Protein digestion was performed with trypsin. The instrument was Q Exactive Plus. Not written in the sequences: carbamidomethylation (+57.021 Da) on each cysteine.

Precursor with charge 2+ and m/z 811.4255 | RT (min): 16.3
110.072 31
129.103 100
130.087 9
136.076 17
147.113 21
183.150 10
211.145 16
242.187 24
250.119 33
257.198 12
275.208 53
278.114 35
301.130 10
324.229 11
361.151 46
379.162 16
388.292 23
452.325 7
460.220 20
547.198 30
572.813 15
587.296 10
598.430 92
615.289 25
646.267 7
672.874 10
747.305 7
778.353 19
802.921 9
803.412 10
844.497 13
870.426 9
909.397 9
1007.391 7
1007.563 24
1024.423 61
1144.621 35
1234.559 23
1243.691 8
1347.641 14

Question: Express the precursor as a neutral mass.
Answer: Result 1620.836 Da; calc: (m/z − 1.00728) × 2.

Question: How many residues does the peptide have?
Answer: 13 residues.

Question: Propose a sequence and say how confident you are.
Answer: NYTVHYMDPIIKK [secure, 99%]

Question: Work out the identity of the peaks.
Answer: {"147.113": "y1", "275.208": "y2", "388.292": "y3", "598.430": "y5", "844.497": "y7", "1007.563": "y8", "1144.621": "y9", "572.813": "y9++", "1243.691": "y10", "672.874": "y11++", "278.114": "b2", "379.162": "b3", "615.289": "b5", "778.353": "b6", "909.397": "b7", "1024.423": "b8", "1234.559": "b10", "1347.641": "b11", "129.103": "y1-H2O", "130.087": "y1-NH3", "257.198": "y2-H2O", "361.151": "b3-H2O", "460.220": "b4-H2O", "1007.391": "b8-NH3", "250.119": "a2", "587.296": "a5", "183.150": "PI-CO internal", "211.145": "PI internal", "242.187": "IK internal", "301.130": "HY internal", "324.229": "PII internal", "452.325": "PIIK internal", "547.198": "HYMD internal", "110.072": "Imm-H", "136.076": "Imm-Y"}

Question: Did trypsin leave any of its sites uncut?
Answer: After K12; 1 in total.

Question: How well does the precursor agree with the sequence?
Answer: Using the theoretical m/z of 811.4240, one obtains an error of +1.9 ppm.

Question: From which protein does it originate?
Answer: Uncharacterized protein (PF3D7_1404200, Q8IM52), residues 88 to 100.